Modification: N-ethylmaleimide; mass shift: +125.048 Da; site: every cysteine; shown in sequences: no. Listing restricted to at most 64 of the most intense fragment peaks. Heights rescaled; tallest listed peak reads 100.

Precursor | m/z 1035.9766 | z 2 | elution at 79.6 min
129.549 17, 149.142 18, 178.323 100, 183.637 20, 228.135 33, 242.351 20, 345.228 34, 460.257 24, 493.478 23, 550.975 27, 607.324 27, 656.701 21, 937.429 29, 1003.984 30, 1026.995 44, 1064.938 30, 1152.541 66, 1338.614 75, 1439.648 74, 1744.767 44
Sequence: AVGVSAM[+15.9949]TGEGMDELFDAVR
Conf.: very likely, 90%
Elemental formula: C86H139N23O32S2
Precursor mass error: -0.6 ppm
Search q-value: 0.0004
Residues whose order the peaks leave open: A1-G3, S5-M7, G9-E10, G11-L15, A18-R20
Matched peaks:
129.549 17 = ?, 149.142 18 = ?, 178.323 100 = ?, 183.637 20 = ?, 228.135 33 = b3, 242.351 20 = ?, 345.228 34 = y3, 460.257 24 = y4, 493.478 23 = ?, 550.975 27 = ?, 607.324 27 = y5, 656.701 21 = ?, 937.429 29 = ?, 1003.984 30 = p-CH4SO(2+), 1026.995 44 = p-H2O(2+), 1064.938 30 = ?, 1152.541 66 = y10, 1338.614 75 = y12, 1439.648 74 = y13, 1744.767 44 = y16

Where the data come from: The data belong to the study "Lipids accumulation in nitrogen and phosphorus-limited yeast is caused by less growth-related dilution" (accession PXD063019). Species listed for the study: Yarrowia lipolytica and Rhodotorula toruloides. Sample details: strain: IFO0880; material: cells; method: label-free data-dependent acquisition, Orbitrap Fusion Lumos. The proteins underwent trypsin digestion. The spectra were recorded with HCD fragmentation.